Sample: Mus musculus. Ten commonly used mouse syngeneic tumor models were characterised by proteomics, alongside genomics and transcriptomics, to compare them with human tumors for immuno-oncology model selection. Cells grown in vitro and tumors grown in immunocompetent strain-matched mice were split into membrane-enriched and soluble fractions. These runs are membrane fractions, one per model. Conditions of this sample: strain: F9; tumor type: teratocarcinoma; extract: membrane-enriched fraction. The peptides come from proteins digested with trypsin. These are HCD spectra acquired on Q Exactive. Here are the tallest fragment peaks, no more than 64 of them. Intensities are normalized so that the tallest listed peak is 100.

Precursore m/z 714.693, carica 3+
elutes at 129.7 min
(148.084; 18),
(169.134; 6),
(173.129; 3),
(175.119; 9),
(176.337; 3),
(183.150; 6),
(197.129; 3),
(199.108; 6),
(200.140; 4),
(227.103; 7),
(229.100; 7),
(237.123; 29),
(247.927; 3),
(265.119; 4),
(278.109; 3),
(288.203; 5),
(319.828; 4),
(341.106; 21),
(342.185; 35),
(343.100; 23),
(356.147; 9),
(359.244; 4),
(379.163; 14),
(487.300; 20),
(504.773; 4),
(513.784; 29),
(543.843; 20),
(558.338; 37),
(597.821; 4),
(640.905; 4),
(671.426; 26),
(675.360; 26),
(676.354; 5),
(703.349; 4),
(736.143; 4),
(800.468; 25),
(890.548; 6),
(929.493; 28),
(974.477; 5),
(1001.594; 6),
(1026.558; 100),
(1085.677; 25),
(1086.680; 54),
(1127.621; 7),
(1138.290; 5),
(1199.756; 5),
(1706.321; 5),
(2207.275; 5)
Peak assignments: y1 (175.119), internal TP (199.108), internal PE (227.103), a2 (237.123), b2 (265.119), y2 (288.203), internal PEE (356.147), y3 (359.244), b3 (379.163), y4 (487.300), y9-18(2+) (504.773), y9(2+) (513.784), y5 (558.338), y6 (671.426), y7 (800.468), y8 (929.493), y9 (1026.558), y10 (1127.621)
Ranking:
1. TYNISAMSFTPEELAQALR, 99%
Formula: C94H148N24O31S; Theoretical neutral mass: 2141.0463 Da; Intensity explained: 53%; Cleavages seen: 12 of 18; Protein match: L-threonine 3-dehydrogenase, mitochondrial (Tdh, Q8K3F7); Taxon: Mus musculus